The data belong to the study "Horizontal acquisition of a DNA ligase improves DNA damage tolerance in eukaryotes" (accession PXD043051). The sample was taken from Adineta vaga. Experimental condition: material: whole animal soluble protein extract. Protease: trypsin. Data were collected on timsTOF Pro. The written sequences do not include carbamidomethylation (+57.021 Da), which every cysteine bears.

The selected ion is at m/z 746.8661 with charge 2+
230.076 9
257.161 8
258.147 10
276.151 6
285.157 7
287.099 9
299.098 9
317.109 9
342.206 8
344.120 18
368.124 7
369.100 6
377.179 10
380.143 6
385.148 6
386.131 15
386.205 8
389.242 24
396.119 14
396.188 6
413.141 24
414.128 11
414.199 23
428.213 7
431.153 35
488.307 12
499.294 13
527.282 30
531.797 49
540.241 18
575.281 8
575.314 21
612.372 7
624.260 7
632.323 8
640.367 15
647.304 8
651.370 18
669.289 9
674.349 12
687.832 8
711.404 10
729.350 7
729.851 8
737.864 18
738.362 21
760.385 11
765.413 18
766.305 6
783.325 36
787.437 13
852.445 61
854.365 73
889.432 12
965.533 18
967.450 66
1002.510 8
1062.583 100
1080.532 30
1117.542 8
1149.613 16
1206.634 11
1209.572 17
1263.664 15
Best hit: no reliable match